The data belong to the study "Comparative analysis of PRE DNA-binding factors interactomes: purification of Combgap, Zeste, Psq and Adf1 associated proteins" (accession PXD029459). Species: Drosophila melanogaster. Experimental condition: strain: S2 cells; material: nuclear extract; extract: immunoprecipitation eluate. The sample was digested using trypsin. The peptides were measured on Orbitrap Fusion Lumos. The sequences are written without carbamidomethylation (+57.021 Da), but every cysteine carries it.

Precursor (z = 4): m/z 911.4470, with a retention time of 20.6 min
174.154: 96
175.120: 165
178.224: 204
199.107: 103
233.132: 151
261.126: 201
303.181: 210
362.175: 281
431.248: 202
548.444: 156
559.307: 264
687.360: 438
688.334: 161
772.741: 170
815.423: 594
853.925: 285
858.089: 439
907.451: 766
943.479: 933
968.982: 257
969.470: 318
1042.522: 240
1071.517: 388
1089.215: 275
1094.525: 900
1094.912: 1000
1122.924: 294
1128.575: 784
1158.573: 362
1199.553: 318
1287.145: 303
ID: YPTPIQRPNNYPQHPQQQQQQQQQQQQQR, probability 0.90
Modified residues: none | Formula: C154H236N54O50 | Error: +0.1 ppm | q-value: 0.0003 | Protein match: LP18708p (nocte, Q9W2U7) | Organism: Drosophila melanogaster
Labelled peaks:
174.154: 96 [unassigned]
175.120: 165 [y1]
178.224: 204 [unassigned]
199.107: 103 [unassigned]
233.132: 151 [a2]
261.126: 201 [b2]
303.181: 210 [y2]
362.175: 281 [b3]
431.248: 202 [y3]
548.444: 156 [unassigned]
559.307: 264 [y4]
687.360: 438 [y5]
688.334: 161 [unassigned]
772.741: 170 [unassigned]
815.423: 594 [y6]
853.925: 285 [b14^2]
858.089: 439 [b21^3]
907.451: 766 [unassigned]
943.479: 933 [y7]
968.982: 257 [y15^2]
969.470: 318 [unassigned]
1042.522: 240 [unassigned]
1071.517: 388 [y8]
1089.215: 275 [unassigned]
1094.525: 900 [b18^2]
1094.912: 1000 [unassigned]
1122.924: 294 [unassigned]
1128.575: 784 [unassigned]
1158.573: 362 [b19^2]
1199.553: 318 [unassigned]
1287.145: 303 [unassigned]